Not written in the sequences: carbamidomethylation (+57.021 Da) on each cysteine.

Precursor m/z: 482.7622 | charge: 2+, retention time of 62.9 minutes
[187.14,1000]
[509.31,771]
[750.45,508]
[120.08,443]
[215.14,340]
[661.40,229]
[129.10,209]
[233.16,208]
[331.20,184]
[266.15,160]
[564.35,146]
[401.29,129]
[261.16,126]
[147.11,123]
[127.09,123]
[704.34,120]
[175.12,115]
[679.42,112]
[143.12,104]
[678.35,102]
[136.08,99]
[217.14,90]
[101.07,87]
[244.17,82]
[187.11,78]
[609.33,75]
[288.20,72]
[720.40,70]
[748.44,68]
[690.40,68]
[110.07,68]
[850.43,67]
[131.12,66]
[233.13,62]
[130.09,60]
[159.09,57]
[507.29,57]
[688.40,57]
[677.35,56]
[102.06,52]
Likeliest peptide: ESSPYLLR
Certainty: 90%
Elemental formula: C43H69N11O14; Theoretical neutral mass: 963.5025 Da; Precursor error: +7.6 ppm; Explained intensity: 16%; Cleavages seen: 6 of 7; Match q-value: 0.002; Neutral mass: 963.510 Da; Residues the ladder does not order: E1-S2
Assignments:
  661.40 y5
  331.20 y5 2+
  564.35 y4
  401.29 y3
  175.12 y1
  136.08 imm Y
  288.20 y2
  748.44 y6
  102.06 a1

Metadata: enzyme=trypsin. For these spectra the fragmentation method was HCD.